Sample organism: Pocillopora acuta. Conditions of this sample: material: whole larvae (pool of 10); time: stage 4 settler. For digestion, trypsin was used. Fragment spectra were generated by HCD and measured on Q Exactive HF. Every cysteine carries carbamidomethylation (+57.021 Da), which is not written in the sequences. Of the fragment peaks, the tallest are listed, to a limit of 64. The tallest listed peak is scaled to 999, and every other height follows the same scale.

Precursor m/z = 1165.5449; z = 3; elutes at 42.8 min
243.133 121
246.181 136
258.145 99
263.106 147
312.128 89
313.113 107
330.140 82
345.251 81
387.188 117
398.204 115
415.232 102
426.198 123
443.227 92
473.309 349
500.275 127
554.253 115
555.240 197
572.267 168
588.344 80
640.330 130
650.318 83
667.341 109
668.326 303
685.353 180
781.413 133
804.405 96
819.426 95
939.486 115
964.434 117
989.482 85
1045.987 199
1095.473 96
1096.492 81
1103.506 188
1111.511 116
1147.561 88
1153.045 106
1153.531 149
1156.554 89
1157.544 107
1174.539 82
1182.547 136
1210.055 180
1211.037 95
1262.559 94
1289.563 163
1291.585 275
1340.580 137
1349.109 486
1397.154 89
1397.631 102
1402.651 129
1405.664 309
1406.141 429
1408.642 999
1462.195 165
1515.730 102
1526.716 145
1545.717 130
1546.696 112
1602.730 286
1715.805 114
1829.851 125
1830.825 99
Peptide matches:
#1 ANSGLELIDYNVDNFNLGHPEAFCSEDGAVVK, near certain, 99%
Modifications: only the fixed ones; Mass error: +0.9 ppm; Explained intensity: 71%; Cleavages seen: 23 of 31; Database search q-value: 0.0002; Protein match: Sushi, von Willebrand factor type A, EGF and pentraxin domain-containing protein 1 (pdam_00004327, A0A3M6T8D1); Location: 893-924; Measured neutral mass: 3493.613 Da; Residues the ladder does not order: A1-G4, N14-F15, P20-E21, S25-E26, G28-A29, V31-K32
Interpreted peaks: 1408.642 = y13 | 1349.109 = y24^2 | 473.309 = y5 | 1405.664 = y25^2 | 668.326 = b7-NH3 | 1602.730 = y15 | 1291.585 = y23^2 | 1045.987 = y19^2 | 555.240 = b6-NH3 | 1103.506 = y20^2 | 685.353 = b7 | 1210.055 = y22^2 | 572.267 = b6 | 1462.195 = y26^2 | 1526.716 = y27^2 | 1340.580 = y24-NH3^2 | 246.181 = y2 | 1182.547 = y11 | 781.413 = b8-NH3 | 1545.717 = y14 | 1829.851 = y17 | 426.198 = b5-NH3 | 243.133 = int LE | 964.434 = y9 | 387.188 = int SGLE | 1111.511 = y10 | 554.253 = b6-H2O | 1715.805 = y16 | 667.341 = b7-H2O | 313.113 = b4-NH3 | 1153.045 = y21^2 | 415.232 = a5 | 258.145 = int SGL | 804.405 = y8 | 443.227 = b5 | 312.128 = b4-H2O | 1397.154 = y25-NH3^2 | 330.140 = b4 | 345.251 = y3 | 588.344 = y6